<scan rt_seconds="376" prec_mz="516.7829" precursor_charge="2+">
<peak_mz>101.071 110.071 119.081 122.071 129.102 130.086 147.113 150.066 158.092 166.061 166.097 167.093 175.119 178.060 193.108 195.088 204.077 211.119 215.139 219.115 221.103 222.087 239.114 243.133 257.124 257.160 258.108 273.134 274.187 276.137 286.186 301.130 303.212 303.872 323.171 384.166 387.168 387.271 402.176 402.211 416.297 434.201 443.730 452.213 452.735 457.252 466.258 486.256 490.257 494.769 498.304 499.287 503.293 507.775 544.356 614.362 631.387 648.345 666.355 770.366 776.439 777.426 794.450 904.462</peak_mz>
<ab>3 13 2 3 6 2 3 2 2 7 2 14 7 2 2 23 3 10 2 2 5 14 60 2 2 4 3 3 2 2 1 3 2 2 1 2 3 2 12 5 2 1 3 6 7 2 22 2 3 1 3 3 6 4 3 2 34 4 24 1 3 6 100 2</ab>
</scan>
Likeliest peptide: THYSQLRK - 99%
Mods: none
Chemical formula: C45H73N15O13
Calculated monoisotopic mass: 1031.5512 Da
Bonds covered: 7 of 7
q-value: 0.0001
Protein match: Perilipin-1 (PLIN1, O60240)
Location: 513-520
Observed mass: 1031.551 Da
Fragment ions: 101.071 is imm(Q) | 110.071 is imm(H) | 129.102 is y1-H2O | 130.086 is y1-NH3 | 147.113 is y1 | 211.119 is a2 | 221.103 is b2-H2O | 239.114 is b2 | 273.134 is internal HY-CO | 286.186 is y2-NH3 | 301.130 is internal HY | 303.212 is y2 | 384.166 is b3-H2O | 402.176 is b3 | 416.297 is y3 | 443.730 is b7(2+) | 457.252 is y7-H2O(2+) | 466.258 is y7(2+) | 507.775 is precursor-H2O(2+) | 544.356 is y4 | 614.362 is y5-NH3 | 631.387 is y5 | 776.439 is y6-H2O | 777.426 is y6-NH3 | 794.450 is y6

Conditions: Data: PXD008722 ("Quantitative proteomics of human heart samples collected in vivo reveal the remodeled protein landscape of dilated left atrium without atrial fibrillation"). The sample analysed here came from Homo sapiens. Experimental condition: material: right atrium biopsy; clinical group: mitral valve regurgitation; fraction: 12. The enzyme used for digestion was trypsin. Which instrument and fragmentation? Q Exactive and HCD.